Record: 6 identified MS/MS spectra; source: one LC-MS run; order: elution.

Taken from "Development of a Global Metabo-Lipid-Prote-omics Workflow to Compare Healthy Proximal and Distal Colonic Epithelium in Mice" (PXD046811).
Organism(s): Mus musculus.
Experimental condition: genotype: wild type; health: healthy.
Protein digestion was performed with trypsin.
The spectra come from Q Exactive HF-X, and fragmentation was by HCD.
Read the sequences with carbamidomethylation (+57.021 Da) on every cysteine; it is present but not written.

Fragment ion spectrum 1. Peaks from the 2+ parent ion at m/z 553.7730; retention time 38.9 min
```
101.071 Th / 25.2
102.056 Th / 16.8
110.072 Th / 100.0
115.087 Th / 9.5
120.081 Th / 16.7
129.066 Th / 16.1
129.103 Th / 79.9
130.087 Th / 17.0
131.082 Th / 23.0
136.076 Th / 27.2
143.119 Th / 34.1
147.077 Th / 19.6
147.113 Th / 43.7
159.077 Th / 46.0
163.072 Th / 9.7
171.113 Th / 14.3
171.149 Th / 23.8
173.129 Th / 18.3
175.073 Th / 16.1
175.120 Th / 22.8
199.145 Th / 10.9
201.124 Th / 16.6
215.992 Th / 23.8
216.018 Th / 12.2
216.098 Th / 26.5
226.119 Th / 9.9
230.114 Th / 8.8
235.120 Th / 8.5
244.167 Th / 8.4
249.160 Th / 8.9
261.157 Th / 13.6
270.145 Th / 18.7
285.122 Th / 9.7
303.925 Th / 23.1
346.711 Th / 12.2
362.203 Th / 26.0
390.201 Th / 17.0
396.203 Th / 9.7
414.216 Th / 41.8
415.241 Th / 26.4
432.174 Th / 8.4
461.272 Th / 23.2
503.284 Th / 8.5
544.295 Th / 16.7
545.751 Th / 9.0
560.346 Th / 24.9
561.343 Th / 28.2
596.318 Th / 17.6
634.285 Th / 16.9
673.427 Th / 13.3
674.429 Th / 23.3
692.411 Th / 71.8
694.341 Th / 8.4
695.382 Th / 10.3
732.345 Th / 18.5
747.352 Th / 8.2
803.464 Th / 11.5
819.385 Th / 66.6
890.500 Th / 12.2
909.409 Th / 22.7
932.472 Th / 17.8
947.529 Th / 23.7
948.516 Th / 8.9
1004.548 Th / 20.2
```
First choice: SSLSNDINEK, firm, 99%
Modifications: none
Species: Mus musculus
Residues whose order the peaks leave open: N5-D6, N8-E9
Assignments:
147.113	y1+
390.201	y3+
503.284	y4+
732.345	y6+
819.385	y7+
932.472	y8+
175.073	b2+
129.103	y1-H2O+
130.087	y1-NH3+
270.145	b3-H2O+
147.077	a2+
102.056	imm E
Probably co-isolated: TGGSEIVVTNK, 2+, precursor 552.80. Ions: b2+ 159.077, b3+ 216.098, y2+ 261.157, y3+ 362.203, b5+ 432.174, y4+ 461.272, y5+ 560.346, y6+ 673.427

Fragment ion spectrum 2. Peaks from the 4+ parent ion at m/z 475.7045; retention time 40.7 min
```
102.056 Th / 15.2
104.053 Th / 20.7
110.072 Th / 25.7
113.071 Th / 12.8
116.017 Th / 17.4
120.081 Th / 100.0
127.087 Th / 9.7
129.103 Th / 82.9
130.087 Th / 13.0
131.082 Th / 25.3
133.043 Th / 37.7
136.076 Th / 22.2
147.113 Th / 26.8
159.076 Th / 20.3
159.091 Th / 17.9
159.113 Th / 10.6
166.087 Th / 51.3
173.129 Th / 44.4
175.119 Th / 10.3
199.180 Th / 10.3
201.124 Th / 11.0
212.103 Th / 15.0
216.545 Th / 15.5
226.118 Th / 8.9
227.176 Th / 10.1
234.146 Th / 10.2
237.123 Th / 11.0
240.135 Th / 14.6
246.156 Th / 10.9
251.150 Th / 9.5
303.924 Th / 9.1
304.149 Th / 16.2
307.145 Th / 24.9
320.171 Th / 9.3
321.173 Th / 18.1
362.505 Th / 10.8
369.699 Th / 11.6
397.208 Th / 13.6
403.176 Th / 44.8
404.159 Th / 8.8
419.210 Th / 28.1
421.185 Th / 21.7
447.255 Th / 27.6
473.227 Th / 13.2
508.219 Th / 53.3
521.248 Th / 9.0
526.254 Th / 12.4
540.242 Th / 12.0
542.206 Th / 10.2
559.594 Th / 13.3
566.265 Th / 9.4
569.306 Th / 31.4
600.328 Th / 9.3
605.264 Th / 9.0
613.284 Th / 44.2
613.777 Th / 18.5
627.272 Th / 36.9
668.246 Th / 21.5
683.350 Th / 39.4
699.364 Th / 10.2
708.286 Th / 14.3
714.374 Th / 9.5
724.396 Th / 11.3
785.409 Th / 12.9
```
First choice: GTVWHKDCFTCSNCK, firm, 99%
Modifications: only the fixed ones
Species: Mus musculus
Residues whose order the peaks leave open: G1-T2, V3-F9
Assignments:
147.113	y1+
307.145	y2+
421.185	y3+
508.219	y4+
668.246	y5+
159.076	b2+
566.265	b9++
129.103	y1-H2O+
130.087	y1-NH3+
403.176	y3-H2O+
404.159	y3-NH3+
240.135	b3-H2O+
131.082	a2+
110.072	imm H
120.081	imm F
133.043	imm C(cam)
159.091	imm W
Probably co-isolated: SIRPDNMSEYSK, 3+, precursor 476.23. Ions: b2+ 201.124, y2+ 234.146, y3+ 397.208, y4+ 526.254, b5+ 569.306, y5+ 613.284, b6+ 683.350

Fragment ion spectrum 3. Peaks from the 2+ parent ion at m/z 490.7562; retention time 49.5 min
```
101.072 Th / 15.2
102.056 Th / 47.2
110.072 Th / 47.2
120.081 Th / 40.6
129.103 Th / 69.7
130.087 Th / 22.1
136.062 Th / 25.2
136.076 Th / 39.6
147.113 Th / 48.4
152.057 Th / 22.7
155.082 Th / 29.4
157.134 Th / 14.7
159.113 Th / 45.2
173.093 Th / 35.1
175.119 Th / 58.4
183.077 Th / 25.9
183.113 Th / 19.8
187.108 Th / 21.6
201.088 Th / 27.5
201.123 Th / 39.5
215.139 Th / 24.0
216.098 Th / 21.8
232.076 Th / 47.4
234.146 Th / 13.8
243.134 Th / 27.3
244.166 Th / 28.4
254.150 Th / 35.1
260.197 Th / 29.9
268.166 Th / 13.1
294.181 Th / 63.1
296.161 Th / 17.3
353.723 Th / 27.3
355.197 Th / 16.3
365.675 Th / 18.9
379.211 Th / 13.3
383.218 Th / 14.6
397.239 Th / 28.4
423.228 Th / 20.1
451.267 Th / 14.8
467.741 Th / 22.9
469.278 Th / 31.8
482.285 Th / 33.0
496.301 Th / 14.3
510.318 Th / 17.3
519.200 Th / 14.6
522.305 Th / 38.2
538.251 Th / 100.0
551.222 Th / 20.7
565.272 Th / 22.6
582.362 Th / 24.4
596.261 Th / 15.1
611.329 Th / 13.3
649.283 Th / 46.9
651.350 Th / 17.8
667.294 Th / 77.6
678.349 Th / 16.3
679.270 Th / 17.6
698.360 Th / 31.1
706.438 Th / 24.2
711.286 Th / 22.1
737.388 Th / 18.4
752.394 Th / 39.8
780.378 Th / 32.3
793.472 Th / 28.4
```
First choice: EVTEAYLR, firm, 99%
Modifications: none
Species: Mus musculus
Residues whose order the peaks leave open: E1-V2, Y6-L7
Assignments:
175.119	y1+
451.267	y3+
522.305	y4+
651.350	y5+
752.394	y6+
102.056	a1+
201.123	a2+
136.076	imm Y

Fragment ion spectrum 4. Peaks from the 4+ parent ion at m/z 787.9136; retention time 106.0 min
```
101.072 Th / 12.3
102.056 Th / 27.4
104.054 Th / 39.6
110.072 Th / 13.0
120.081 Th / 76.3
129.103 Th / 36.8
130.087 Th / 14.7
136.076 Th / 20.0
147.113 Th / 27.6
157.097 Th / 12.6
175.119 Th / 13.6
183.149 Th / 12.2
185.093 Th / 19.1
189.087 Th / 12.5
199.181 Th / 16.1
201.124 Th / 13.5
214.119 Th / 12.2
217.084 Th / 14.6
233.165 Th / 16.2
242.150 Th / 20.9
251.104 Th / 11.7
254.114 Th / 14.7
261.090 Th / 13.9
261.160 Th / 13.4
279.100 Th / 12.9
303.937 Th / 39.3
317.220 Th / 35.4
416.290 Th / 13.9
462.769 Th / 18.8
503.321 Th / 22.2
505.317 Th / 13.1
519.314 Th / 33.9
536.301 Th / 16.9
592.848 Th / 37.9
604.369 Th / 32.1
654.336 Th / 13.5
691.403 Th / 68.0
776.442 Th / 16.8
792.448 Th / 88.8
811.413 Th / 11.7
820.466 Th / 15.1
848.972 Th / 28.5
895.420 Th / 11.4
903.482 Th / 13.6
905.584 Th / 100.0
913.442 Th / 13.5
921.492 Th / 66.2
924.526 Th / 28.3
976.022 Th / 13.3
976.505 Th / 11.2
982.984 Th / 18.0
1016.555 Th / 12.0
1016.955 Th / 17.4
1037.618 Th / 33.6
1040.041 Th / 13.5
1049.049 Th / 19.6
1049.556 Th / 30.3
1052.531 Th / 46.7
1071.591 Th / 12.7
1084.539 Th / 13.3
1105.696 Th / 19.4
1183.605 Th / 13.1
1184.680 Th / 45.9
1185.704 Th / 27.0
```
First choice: IKHGDLLFLFPSSLAGPSSEMETSTSVGLK, good, 90%
Modifications: none
Species: Mus musculus
Residues whose order the peaks leave open: I1-F8, P11-A15, P17-E20, G28-L29
Assignments:
147.113	y1+
317.220	y3+
416.290	y4+
503.321	y5+
604.369	y6+
691.403	y7+
792.448	y8+
921.492	y9+
1052.531	y10+
982.984	y20++
924.526	b8+
462.769	b8++
1037.618	b9+
519.314	b9++
1184.680	b10+
592.848	b10++
820.466	b15++
848.972	b16++
1049.049	b20++
129.103	y1-H2O+
130.087	y1-NH3+
903.482	y9-H2O+
776.442	b14-NH3++
976.022	b19-NH3++
1040.041	b20-H2O++
157.097	int VG
185.093	int PS
189.087	int TS
201.124	int SL
217.084	int SE
233.165	int LF-CO
242.150	int LAG
261.090	int EM
261.160	int LF
102.056	imm E
104.054	imm M
110.072	imm H
120.081	imm F
1049.556	b20++ iso1

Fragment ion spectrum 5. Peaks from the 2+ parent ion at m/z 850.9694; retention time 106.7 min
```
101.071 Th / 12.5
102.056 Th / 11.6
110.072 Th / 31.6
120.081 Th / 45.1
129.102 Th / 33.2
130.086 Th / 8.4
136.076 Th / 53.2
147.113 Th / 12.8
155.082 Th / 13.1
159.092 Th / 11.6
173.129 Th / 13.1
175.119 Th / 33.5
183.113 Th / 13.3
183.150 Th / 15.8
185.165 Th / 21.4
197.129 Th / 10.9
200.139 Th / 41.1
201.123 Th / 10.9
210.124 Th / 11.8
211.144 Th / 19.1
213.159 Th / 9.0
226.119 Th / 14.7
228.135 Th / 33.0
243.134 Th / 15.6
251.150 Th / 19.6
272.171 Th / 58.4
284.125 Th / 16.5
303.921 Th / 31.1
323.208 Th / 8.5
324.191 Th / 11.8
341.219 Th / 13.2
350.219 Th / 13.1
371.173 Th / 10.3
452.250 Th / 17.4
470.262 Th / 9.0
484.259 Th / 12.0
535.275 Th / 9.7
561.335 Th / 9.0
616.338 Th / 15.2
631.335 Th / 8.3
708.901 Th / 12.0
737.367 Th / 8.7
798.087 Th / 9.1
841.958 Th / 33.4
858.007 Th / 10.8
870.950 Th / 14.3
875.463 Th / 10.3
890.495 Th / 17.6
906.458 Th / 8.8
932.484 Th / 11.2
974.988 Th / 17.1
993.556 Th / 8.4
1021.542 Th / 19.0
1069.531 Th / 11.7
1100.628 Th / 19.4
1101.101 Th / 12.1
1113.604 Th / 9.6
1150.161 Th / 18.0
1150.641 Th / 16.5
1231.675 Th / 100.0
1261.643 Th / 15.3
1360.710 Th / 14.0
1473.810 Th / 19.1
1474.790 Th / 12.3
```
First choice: QVLEPLMSLEVTVSR, firm, 99%
Modifications: none
Species: Mus musculus
Residues whose order the peaks leave open: Q1-V2, P5-L6, S8-E10, V11-S14
Assignments:
175.119	y1+
561.335	y5+
890.495	y8+
1021.542	y9+
1231.675	y11+
616.338	y11++
1360.710	y12+
1473.810	y13+
228.135	b2+
341.219	b3+
470.262	b4+
210.124	b2-H2O+
323.208	b3-H2O+
324.191	b3-NH3+
452.250	b4-H2O+
993.556	b9-H2O+
101.071	a1+
200.139	a2+
841.958	prec-H2O++
102.056	imm E

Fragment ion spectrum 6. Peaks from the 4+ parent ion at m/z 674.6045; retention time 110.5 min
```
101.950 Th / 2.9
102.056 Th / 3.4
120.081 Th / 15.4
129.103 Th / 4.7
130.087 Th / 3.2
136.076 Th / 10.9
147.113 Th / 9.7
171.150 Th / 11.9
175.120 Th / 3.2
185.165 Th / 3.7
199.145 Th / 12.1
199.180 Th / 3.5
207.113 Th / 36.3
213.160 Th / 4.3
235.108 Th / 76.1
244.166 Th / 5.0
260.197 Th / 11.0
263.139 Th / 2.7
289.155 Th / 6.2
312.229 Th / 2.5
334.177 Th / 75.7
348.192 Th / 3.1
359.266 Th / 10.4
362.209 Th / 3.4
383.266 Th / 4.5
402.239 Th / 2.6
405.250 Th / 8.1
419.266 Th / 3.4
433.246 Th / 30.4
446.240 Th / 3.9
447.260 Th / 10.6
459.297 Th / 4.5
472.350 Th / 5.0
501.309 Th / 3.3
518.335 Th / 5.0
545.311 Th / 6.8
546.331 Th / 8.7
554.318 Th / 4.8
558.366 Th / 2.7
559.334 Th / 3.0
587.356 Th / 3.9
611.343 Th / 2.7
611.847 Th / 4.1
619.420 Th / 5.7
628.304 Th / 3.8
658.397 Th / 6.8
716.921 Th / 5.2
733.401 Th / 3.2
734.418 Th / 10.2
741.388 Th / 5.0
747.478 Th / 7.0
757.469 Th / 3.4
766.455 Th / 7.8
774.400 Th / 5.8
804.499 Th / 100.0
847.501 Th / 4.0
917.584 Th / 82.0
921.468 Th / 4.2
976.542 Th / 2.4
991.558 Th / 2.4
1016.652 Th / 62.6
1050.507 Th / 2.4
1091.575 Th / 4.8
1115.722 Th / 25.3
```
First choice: NREEVIFDNLMLNPVSQLSHAIR, good, 90%
Modifications: none
Species: Mus musculus
Residues whose order the peaks leave open: N1-V5, F7-L10, M11-L12, P14-I22
Assignments:
175.120	y1+
554.318	y10++
611.343	y11++
733.401	y13++
628.304	b5+
741.388	b6+
447.260	y8-H2O++
545.311	y10-H2O++
102.056	imm E
120.081	imm F
611.847	y11++ iso1
Probably co-isolated: AYVVLGQFLVLK, 2+, precursor 675.41. Ions: y1+ 147.113, b2+ 235.108, y2+ 260.197, b3+ 334.177, y3+ 359.266, b4+ 433.246, y4+ 472.350, b5+ 546.331, y5+ 619.420, y6+ 747.478, y7+ 804.499, y8+ 917.584, b9+ 991.558, y9+ 1016.652, y10+ 1115.722